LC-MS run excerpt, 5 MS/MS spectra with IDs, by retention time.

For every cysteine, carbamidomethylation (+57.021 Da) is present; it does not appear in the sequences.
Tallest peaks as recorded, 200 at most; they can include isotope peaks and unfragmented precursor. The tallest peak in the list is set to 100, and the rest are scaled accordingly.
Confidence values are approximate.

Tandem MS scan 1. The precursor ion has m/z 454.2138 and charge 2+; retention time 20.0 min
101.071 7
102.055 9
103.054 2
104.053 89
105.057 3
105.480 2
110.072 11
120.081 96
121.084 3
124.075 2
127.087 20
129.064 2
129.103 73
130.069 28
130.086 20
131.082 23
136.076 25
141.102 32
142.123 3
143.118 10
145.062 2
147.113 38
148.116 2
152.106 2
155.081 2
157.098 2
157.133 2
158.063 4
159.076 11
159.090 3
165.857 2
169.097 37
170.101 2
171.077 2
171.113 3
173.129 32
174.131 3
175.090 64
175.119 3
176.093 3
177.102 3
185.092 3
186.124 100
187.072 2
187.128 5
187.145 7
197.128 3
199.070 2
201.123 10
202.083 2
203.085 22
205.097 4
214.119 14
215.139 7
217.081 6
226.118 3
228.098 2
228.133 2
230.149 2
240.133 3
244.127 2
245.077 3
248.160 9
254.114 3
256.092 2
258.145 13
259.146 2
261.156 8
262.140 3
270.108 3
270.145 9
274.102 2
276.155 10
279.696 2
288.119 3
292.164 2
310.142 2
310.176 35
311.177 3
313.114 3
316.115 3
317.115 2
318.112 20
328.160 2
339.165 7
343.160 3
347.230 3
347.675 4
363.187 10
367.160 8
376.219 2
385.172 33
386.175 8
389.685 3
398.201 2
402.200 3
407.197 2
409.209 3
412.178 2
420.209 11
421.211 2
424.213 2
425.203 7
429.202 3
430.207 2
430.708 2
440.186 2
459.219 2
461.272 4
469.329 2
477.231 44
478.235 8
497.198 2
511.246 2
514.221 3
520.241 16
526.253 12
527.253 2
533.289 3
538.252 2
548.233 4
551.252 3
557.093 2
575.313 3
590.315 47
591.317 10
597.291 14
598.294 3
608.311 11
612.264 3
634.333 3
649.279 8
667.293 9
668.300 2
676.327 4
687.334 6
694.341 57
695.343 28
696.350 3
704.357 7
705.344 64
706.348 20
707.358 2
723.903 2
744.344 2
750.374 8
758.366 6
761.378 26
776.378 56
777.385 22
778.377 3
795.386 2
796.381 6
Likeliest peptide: MADLGGSEK
Conf.: almost certain, 99%
Other contenders: nothing close
Precursor mass error: +1.5 ppm
Precursor neutral mass: 906.413 Da
Ion assignments:
104.053	imm M
129.103	y1-H2O
705.344	y7
175.090	a2
776.378	y8
590.315	y6
477.231	y5
147.113	y1
203.085	b2
777.385	y8 iso1
318.112	b3
130.086	y1-NH3
706.348	y7 iso1
258.145	y2-H2O
420.209	y4
276.155	y2
363.187	y3
591.317	y6 iso1
102.055	imm E
478.235	y5 iso1
758.366	y8-H2O
687.334	y7-H2O
343.160	internal DLGG
105.057	imm M iso1
402.200	y4-H2O
176.093	a2 iso1
148.116	y1 iso1
459.219	y5-H2O
421.211	y4 iso1
274.102	internal GSE
202.083	internal GGS
256.092	internal GSE-H2O
259.146	y2-H2O iso1
228.133	internal LGG

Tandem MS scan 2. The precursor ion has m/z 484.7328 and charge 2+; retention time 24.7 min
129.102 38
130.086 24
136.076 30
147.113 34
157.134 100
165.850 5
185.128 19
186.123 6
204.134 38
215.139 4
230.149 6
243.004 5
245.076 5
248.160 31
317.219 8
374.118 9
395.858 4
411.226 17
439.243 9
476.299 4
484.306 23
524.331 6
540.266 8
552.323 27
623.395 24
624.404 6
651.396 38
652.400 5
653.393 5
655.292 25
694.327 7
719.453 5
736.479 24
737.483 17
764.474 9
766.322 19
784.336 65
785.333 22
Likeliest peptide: ALEDEYTK
Conf.: almost certain, 99%
Other contenders: nothing close
Precursor mass error: +1.2 ppm
Precursor neutral mass: 967.451 Da
Ion assignments:
157.134	a2
784.336	y6
129.102	y1-H2O
147.113	y1
248.160	y2
136.076	imm Y
655.292	y5
130.086	y1-NH3
785.333	y6 iso1
766.322	y6-H2O
185.128	b2
411.226	y3
374.118	internal EDE
540.266	y4
230.149	y2-H2O
245.076	internal ED
Probably co-isolated: RPGQLVIGK, 2+, precursor 484.31. Ions: y2 204.134, y3 317.219, b4 439.243, b5 552.323, b6 651.396, b7 764.474

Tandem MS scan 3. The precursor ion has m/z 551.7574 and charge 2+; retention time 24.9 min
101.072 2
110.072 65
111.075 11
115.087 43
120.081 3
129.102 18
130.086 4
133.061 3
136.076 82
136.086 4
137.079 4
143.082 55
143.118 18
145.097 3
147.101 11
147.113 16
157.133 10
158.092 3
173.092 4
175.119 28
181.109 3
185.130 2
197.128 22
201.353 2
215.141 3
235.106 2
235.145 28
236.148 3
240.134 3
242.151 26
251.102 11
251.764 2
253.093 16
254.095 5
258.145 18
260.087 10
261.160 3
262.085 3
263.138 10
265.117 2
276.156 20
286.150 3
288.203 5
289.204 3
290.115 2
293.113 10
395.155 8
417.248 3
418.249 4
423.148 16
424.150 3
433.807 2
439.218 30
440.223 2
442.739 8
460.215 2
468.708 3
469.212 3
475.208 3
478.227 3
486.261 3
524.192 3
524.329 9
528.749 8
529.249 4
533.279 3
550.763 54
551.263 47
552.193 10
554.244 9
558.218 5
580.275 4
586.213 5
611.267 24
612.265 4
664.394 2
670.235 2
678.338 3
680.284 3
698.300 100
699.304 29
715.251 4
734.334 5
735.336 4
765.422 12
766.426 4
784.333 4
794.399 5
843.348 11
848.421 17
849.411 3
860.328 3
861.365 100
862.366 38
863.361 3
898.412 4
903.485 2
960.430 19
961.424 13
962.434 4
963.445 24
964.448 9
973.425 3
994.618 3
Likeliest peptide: AAVYSGDYEK
Conf.: almost certain, 99%
Other contenders: nothing close
Precursor mass error: +2.2 ppm
Precursor neutral mass: 1101.500 Da
Ion assignments:
698.300	y6
861.365	y7
136.076	imm Y
143.082	b2
115.087	a2
862.366	y7 iso1
439.218	y3
699.304	y6 iso1
235.145	internal VY-CO
242.151	b3
611.267	y5
276.156	y2
960.430	y8
258.145	y2-H2O
129.102	y1-H2O
147.113	y1
423.148	internal YSGD
961.424	y8 iso1
843.348	y7-H2O
251.102	internal YS
293.113	internal YE
263.138	internal VY
260.087	internal SGD
554.244	y4
130.086	y1-NH3
962.434	y8 iso2
612.265	y5 iso1
137.079	imm Y iso1
424.150	internal YSGD iso1
236.148	internal VY-CO iso1
680.284	y6-H2O
265.117	internal YE-CO
440.223	y3 iso1

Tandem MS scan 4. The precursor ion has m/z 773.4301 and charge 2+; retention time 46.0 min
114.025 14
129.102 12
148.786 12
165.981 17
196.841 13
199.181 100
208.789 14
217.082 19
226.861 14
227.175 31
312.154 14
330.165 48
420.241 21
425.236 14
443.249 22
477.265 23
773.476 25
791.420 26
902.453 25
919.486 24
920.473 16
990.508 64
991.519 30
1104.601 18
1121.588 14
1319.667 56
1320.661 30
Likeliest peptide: IISELAQTNVGSVSK
Conf.: almost certain, 99%
Other contenders: nothing close
Precursor mass error: +3.0 ppm
Precursor neutral mass: 1544.846 Da
Ion assignments:
199.181	a2
990.508	y10
1319.667	y13
330.165	internal ISE
227.175	b2
991.519	y10 iso1
1320.661	y13 iso1
791.420	y8
902.453	y9-NH3
919.486	y9
477.265	y5
443.249	b4
420.241	y4
217.082	internal SE
425.236	b4-H2O
312.154	internal ISE-H2O
129.102	y1-H2O

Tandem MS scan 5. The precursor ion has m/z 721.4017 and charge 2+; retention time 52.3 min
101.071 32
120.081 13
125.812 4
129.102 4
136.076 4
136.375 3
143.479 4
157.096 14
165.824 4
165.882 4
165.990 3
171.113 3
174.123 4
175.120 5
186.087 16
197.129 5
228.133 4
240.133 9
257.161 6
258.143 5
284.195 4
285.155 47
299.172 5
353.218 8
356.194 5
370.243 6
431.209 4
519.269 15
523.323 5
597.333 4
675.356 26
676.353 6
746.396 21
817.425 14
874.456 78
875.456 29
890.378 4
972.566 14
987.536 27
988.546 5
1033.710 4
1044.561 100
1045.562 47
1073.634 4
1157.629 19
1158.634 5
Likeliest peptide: VGQIGLGAAGVAICR
Conf.: almost certain, 99%
Other contenders: nothing close
Precursor mass error: +1.2 ppm
Precursor neutral mass: 1440.789 Da
Ion assignments:
1044.561	y11
874.456	y9
1045.562	y11 iso1
285.155	b3
101.071	imm Q
875.456	y9 iso1
987.536	y10
675.356	y6
746.396	y7
1157.629	y12
186.087	internal GQ
519.269	y4
157.096	b2
817.425	y8
676.353	y6 iso1
257.161	a3
1158.634	y12 iso1
356.194	internal GQIG
988.546	y10 iso1
299.172	internal GQI
175.120	y1
284.195	internal IGL
129.102	a2
431.209	y3-NH3
228.133	internal GLG
171.113	internal IG

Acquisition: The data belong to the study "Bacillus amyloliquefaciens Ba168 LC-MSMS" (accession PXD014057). Taxon: Bacillus amyloliquefaciens. The sample: strain: Ba168 (CGMCC 6462); material: culture supernatant proteins; medium: inorganic nitrogen medium (glucose, ammonium sulfate); time: 72 h; extract: ammonium sulfate precipitate, tryptic digest. Digestion: trypsin. Instrument | Q Exactive.